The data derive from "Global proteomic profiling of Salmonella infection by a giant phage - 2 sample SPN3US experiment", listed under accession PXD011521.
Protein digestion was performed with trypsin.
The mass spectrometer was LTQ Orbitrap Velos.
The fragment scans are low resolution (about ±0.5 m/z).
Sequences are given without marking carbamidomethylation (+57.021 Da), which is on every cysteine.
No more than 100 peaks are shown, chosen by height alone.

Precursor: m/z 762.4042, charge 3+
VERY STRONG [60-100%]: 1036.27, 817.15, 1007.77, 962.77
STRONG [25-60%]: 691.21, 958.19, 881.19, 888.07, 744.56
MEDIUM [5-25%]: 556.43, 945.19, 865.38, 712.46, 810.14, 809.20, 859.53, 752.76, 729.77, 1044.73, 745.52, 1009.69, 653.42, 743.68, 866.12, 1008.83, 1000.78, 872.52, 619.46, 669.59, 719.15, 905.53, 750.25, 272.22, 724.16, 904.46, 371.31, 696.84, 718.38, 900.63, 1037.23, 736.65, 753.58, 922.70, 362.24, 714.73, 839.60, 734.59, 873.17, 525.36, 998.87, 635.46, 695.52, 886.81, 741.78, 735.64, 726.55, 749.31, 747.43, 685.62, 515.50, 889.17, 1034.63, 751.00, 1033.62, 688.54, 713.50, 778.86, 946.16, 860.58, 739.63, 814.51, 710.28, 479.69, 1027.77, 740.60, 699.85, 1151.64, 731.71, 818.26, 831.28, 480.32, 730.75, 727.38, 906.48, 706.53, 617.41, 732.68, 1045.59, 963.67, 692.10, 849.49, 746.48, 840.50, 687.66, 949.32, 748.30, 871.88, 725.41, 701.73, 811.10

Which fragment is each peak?
mz,ion
272.22,y2 +PR
371.31,y3 +V
556.43,y5 +NA
669.59,y6 +L
839.60,y8 +GL
719.15,y13++
817.15,y15++ +PV
881.19,y16++ +Q
962.77,y17++ +Y
1036.27,y18++ +F
691.21,y18+++
362.24,b3 +DVF
525.36,b4 +Y
653.42,b5 +Q
750.25,b6 +P
849.49,b7 +V
752.76,b13++
809.20,b14++ +L
865.38,b15++ +L
922.70,b16++ +N
958.19,b17++ +A
1007.77,b18++ +V
724.16,b12++ or y19+++
840.50,y8 M+1

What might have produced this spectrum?
DVFYQPVHPYSIGLLNAVPR
Conf.: 99%

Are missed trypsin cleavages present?
Zero.

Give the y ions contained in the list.
y2, y3, y5, y6, y8, y13, y15, y16, y17 and y18.